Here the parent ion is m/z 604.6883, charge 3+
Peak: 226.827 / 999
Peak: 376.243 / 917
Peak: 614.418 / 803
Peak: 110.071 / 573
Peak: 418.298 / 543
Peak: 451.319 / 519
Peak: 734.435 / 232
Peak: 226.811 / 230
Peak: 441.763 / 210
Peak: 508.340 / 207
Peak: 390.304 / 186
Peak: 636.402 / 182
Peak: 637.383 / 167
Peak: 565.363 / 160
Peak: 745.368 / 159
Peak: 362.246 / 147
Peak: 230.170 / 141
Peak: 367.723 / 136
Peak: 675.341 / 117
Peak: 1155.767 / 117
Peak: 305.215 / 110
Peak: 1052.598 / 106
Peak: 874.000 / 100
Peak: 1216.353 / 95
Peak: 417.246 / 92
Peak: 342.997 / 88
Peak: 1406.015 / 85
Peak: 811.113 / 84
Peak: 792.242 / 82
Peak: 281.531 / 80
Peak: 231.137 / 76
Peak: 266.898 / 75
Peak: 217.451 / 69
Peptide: [+304.2071]-IFAQSLNPEGK[+304.2071] - 0.99
Monoisotopic mass: 1811.0438 Da
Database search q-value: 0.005
Taxon: Bdellovibrio bacteriovorus
Neutral mass: 1811.043 Da
Peak annotations:
whole tag	305.215
y4²⁺	367.723
a1	390.304
b1	418.298
y1	451.319
y2	508.340
b2	565.363
b3	636.402
y3	637.383
y4	734.435

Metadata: The sample was sourced from Bdellovibrio bacteriovorus HD100. Experimental condition: strain: HD100 and K-12 MG1655; material: cell pellet; genotype: wild type; medium: Ca/HEPES buffer. The protease here was trypsin. The data come from Orbitrap Fusion Lumos.